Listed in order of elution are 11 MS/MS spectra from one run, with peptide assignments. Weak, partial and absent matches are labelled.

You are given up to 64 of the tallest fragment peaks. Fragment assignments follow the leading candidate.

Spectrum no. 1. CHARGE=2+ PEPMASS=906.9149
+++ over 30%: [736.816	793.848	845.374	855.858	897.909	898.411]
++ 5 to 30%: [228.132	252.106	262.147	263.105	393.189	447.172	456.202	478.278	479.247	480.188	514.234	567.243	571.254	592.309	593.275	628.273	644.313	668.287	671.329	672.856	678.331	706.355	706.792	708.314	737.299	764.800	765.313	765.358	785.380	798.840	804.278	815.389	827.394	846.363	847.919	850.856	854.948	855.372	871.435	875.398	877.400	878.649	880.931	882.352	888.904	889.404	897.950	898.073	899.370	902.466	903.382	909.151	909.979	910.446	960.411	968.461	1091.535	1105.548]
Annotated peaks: 262.147 [y2 +SR], 514.234 [y4 +HD], 571.254 [y5 +G], 708.314 [y6 +H], 845.374 [y7 +H], 960.411 [y8 +D], 668.287 [y11^2+ +NNF], 736.816 [y12^2+ +H], 228.132 [b2 +IN], 478.278 [b4 +IH], 592.309 [b5 +N], 706.355 [b6 +N], 968.461 [b8 +FD], 897.909 [precursor-H2O^2+], 898.411 [precursor-NH3^2+], 252.106 [internal HN], 447.172 [internal DHHG]
Rank 1: INIHNNFDHHGHDSR (confidence 0.99)
Calculated monoisotopic mass: 1811.8200 Da | Precursor error: -2.6 ppm | Intensity explained: 44% | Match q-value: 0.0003 | Precursor neutral mass: 1811.815 Da

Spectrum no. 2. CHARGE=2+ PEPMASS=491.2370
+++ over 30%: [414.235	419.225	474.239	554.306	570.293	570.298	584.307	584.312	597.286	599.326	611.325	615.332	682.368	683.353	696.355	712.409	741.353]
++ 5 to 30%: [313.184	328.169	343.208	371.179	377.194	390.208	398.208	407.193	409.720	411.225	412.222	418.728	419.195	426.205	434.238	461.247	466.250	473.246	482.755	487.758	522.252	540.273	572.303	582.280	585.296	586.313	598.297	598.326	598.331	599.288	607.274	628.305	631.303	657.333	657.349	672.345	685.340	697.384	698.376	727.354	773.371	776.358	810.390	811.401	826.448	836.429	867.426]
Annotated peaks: 411.225 [y3 +TYK], 540.273 [y4 +E], 597.286 [y5 +G], 696.355 [y6 +V], 810.390 [y7 +N], 867.426 [y8 +G], 522.252 [y4-H2O]
Rank 1: NGNVGETYK (confidence 0.90)
Calculated monoisotopic mass: 980.4563 Da | Precursor error: +3.2 ppm | Intensity explained: 11% | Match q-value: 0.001 | Precursor neutral mass: 980.459 Da

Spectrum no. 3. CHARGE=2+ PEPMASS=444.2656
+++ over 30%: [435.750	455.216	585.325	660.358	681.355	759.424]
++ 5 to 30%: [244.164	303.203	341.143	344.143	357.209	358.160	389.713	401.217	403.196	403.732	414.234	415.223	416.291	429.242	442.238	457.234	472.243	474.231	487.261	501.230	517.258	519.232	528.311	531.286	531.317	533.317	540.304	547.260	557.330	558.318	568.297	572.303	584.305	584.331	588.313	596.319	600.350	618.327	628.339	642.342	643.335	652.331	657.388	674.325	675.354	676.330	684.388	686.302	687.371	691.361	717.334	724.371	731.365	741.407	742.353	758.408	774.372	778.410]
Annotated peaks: 303.203 [y3 +VGK], 416.291 [y4 +I], 531.317 [y5 +D], 660.358 [y6 +E], 759.424 [y7 +V], 357.209 [b3 +KVE], 472.243 [b4 +D], 585.325 [b5 +I], 684.388 [b6 +V], 741.407 [b7 +G], 642.342 [y6-H2O], 643.335 [y6-NH3], 455.216 [b4-NH3], 568.297 [b5-NH3], 557.330 [a5], 435.750 [precursor-NH3^2+], 344.143 [internal VED], 358.160 [internal EDI]
Rank 1: KVEDIVGK (confidence 0.99)
Calculated monoisotopic mass: 886.5124 Da | Precursor error: +4.8 ppm | Intensity explained: 52% | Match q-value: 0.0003 | Precursor neutral mass: 886.517 Da

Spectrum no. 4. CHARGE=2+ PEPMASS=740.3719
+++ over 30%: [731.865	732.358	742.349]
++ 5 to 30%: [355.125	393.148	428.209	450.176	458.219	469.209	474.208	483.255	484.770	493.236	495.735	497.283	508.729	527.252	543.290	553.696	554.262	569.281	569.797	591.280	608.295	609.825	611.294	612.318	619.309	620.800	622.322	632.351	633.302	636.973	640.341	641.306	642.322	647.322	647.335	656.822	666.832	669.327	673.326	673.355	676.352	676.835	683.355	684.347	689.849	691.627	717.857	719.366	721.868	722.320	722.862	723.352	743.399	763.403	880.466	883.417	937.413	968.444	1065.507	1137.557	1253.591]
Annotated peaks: 1137.557 [y9], 569.281 [y9^2+], 458.219 [b4], 937.413 [b8], 469.209 [b8^2+], 640.341 [y5-NH3], 611.294 [y10-NH3^2+], 554.262 [b5-H2O], 508.729 [b9-H2O^2+], 731.865 [precursor-NH3^2+]
Rank 1: LQTDNNHNPLWK (confidence 0.90)
Calculated monoisotopic mass: 1478.7266 Da | Precursor error: +1.8 ppm | Intensity explained: 17% | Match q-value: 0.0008 | Precursor neutral mass: 1478.729 Da

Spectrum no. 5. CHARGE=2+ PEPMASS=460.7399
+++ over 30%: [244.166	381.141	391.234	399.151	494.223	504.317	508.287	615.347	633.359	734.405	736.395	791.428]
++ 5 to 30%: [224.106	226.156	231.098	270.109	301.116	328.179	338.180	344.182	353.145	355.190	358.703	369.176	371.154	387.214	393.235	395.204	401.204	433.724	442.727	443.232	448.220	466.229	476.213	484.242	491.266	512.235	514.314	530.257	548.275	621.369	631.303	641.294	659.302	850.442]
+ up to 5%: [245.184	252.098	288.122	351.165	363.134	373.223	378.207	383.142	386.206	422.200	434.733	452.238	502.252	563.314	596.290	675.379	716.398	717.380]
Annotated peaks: 244.166 [y2 +PK], 391.234 [y3 +F], 504.317 [y4 +L], 633.359 [y5 +E], 734.405 [y6 +T], 791.428 [y7 +G], 226.156 [y2-H2O], 373.223 [y3-H2O], 615.347 [y5-H2O], 716.398 [y6-H2O], 717.380 [y6-NH3], 358.703 [y6-H2O^2+], 387.214 [y7-H2O^2+], 270.109 [b3-H2O], 399.151 [b4-H2O], 512.235 [b5-H2O], 659.302 [b6-H2O], 231.098 [internal TE], 344.182 [internal TEL], 401.204 [internal GTEL]
Rank 1: EGTELFPK (confidence 0.99)
Calculated monoisotopic mass: 919.4651 Da | Precursor error: +0.2 ppm | Intensity explained: 52% | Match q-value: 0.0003 | Precursor neutral mass: 919.465 Da
Probable second peptide in the scan: ANDILGYR, 2+, precursor 461.24. Ions: 301.116 [b3], 338.180 [y2], 395.204 [y3], 508.287 [y4], 621.369 [y5], 736.395 [y6], 850.442 [y7]

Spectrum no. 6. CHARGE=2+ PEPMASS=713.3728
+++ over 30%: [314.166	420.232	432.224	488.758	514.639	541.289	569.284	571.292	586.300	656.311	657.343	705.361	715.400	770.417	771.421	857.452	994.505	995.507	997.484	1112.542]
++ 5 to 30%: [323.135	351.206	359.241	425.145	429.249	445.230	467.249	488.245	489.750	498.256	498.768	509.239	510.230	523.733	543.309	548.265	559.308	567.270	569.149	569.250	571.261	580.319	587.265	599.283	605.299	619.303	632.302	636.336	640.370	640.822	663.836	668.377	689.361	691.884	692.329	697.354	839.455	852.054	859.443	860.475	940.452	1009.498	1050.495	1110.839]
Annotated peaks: 429.249 [y4], 770.417 [y7 +PLM], 857.452 [y8 +S], 994.505 [y9 +H], 571.292 [y10^2+ +F], 663.836 [y13^2+ +GGA], 432.224 [b5], 569.284 [b6 +H], 656.311 [b7 +S], 997.484 [b10 +PLM], 839.455 [y8-H2O], 420.232 [y8-H2O^2+], 488.758 [y9-H2O^2+], 541.289 [a6], 995.507 [y9 13C]
Rank 1: VGGAFHSPLMNPAK (confidence 0.90)
Calculated monoisotopic mass: 1424.7235 Da | Precursor error: +5.3 ppm | Intensity explained: 31% | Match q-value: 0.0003 | Protein match: Malonyl CoA-acyl carrier protein transacylase (fabD, A0A5C6KSH2) | Precursor neutral mass: 1424.731 Da

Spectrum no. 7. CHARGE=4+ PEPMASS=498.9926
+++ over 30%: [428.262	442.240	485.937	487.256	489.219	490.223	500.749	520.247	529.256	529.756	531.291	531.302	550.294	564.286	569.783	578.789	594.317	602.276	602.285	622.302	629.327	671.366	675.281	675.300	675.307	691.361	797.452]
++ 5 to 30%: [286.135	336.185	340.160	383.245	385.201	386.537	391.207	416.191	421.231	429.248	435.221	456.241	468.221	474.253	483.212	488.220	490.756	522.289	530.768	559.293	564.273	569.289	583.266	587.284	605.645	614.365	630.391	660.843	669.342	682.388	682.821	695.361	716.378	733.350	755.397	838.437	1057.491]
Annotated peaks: 383.245 [y3 +VHK], 435.221 [y7^2+], 1057.491 [y9 +ST], 529.256 [y9^2+], 578.789 [y10^2+ +V], 622.302 [y11^2+ +S], 488.220 [b5], 587.284 [b6 +V], 520.247 [y9-H2O^2+], 569.783 [y10-H2O^2+], 559.293 [a6]
Rank 1: AMGVEVYSVSTDSHFVHK (confidence 0.90)
Calculated monoisotopic mass: 1991.9411 Da | Precursor error: +0.1 ppm | Intensity explained: 20% | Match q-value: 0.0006 | Protein match: Alkyl hydroperoxide reductase C (ahpC, A0A076IYD0) | Precursor neutral mass: 1991.941 Da

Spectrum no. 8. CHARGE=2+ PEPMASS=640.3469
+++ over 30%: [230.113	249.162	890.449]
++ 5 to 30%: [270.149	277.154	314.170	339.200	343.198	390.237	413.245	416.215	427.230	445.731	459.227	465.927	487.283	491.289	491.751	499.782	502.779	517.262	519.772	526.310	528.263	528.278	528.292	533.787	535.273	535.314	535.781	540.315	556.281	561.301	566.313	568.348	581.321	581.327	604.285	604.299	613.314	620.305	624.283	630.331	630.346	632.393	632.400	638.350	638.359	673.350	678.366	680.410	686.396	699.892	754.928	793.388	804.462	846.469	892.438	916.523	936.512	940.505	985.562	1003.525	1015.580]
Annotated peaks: 678.366 [y6], 793.388 [y7 +D], 890.449 [y8 +P], 445.731 [y8^2+], 1003.525 [y9 +L], 277.154 [b2 +YL], 390.237 [b3 +L], 487.283 [b4 +P], 249.162 [a2]
Rank 1: YLLPDSTETLK (confidence 0.90)
Calculated monoisotopic mass: 1278.6707 Da | Precursor error: +6.6 ppm | Intensity explained: 27% | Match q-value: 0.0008 | Protein match: Thiazole synthase (thiG, A0AB35C509) | Precursor neutral mass: 1278.679 Da

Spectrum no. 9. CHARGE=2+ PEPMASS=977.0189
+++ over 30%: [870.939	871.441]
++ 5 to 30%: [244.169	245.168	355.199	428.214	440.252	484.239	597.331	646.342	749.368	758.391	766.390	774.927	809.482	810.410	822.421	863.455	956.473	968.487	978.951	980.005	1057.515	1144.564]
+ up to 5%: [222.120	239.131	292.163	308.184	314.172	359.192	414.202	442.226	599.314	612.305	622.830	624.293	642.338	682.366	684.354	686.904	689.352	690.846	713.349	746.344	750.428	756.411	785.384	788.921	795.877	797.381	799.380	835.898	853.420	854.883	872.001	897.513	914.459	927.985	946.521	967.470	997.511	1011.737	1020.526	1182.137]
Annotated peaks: 244.169 [y2 +PK], 359.192 [y3 +D], 646.342 [y6 +TSV], 956.473 [y8 +FY], 1057.515 [y9 +T], 1144.564 [y10 +S], 822.421 [y14^2+], 870.939 [y15^2+ +P], 809.482 [b7], 440.252 [y4-H2O], 749.368 [y13-NH3^2+], 788.921 [b14-H2O^2+], 968.487 [precursor-NH3^2+], 355.199 [internal PEK], 484.239 [internal PEKE], 684.354 [internal PEKELS], 871.441 [y15^2+ 13C]
Rank 1: VIPEKELSTFYTSVDPK (confidence 0.99)
Calculated monoisotopic mass: 1952.0143 Da | Precursor error: +4.6 ppm | Intensity explained: 58% | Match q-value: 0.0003 | Precursor neutral mass: 1952.023 Da

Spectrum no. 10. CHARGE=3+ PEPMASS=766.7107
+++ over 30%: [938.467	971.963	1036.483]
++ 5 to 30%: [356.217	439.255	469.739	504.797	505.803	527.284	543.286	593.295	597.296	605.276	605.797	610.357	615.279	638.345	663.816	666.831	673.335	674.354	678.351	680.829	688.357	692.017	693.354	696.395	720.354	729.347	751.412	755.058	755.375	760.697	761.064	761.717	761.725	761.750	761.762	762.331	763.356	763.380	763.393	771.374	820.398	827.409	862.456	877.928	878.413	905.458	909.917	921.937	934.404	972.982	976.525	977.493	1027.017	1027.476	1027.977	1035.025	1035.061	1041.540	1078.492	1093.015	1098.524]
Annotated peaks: 678.351 [y5], 938.467 [y7 +PY], 469.739 [y7^2+], 820.398 [y13^2+], 877.928 [y14^2+ +D], 971.963 [y16^2+ +TS], 1036.483 [y17^2+ +E], 1093.015 [y18^2+ +I], 356.217 [b3 +IIE], 680.829 [b12^2+], 729.347 [b13^2+ +P], 1027.476 [y17-H2O^2+], 1027.977 [y17-NH3^2+], 439.255 [b4-H2O], 720.354 [b13-H2O^2+], 760.697 [precursor-H2O^3+]
Rank 1: IIETSDVHGNFFPYNFIER (confidence 0.90)
Calculated monoisotopic mass: 2297.1117 Da | Precursor error: -0.6 ppm | Intensity explained: 37% | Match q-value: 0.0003 | Precursor neutral mass: 2297.110 Da

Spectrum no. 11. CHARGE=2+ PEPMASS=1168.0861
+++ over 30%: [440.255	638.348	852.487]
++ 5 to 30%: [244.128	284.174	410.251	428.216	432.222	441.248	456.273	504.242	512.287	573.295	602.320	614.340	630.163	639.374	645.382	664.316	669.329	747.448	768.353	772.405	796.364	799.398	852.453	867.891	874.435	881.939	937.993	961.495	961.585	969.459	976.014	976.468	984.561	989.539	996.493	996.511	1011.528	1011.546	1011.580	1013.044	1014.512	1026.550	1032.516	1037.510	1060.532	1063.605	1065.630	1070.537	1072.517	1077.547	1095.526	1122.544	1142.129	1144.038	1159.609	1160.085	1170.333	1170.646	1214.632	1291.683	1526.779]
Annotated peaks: 284.174 [y2 +HK], 881.939 [y15^2+], 573.295 [b6], 874.435 [b9 +TEA], 1122.544 [b11 +TF]
Rank 1: SPAGIFTEATFPIAEIYNEHK (confidence 0.60)
Precursor neutral mass: 2334.158 Da

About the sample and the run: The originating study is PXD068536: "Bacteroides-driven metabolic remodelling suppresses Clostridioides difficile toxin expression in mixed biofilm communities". The sample was sourced from Phocaeicola dorei CL02T00C15. The study asks how Bacteroides species change Clostridioides difficile toxin expression in mixed biofilms. Proteomics compares Phocaeicola (Bacteroides) dorei biofilms grown alone with biofilms co-cultured with C. difficile, three biological replicates each. Conditions of this sample: strain: CL02T00C15; medium: SAB+ broth. Digestion protease: trypsin. Instrument used: timsTOF Pro.